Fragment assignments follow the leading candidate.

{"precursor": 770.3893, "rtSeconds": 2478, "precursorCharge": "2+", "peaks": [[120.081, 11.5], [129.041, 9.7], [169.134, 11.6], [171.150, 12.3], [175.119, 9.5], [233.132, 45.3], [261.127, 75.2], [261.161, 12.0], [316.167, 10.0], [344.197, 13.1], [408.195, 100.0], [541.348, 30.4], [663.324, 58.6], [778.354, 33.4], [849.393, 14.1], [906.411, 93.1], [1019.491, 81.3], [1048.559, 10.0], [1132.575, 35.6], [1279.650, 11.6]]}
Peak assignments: 120.081 imm(F), 175.119 y1, 233.132 a2, 261.127 b2, 261.161 int(LF), 344.197 b3-64, 408.195 b3, 663.324 y6, 778.354 y7, 849.393 y8, 906.411 y9, 1019.491 y10, 1132.575 y11, 1279.650 y12
Proposed peptides:
#1 M[+15.9949]LFLLGADGGC[+57.0215]ITR - 0.99
Molecular formula: C66H110N18O20S2
Calculated mass: 1538.7585 Da
Backbone bonds with an ion: 8 of 13
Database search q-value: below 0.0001
From protein: NADH-ubiquinone oxidoreductase 75 kDa subunit, mitochondrial (Ndufs1, Q91VD9)
Position in protein: 544-557
Neutral mass: 1538.764 Da
Order not shown by the fragments: M1-L2, G9-T13

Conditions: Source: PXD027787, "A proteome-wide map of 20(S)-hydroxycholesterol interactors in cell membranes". Taxon: Mus musculus. The sample: strain: NIH3T3; material: cell lysate; extract: biotinylated 20(S)-hydroxycholesterol probe pulldown. Digest: trypsin. For these spectra the fragmentation method was HCD.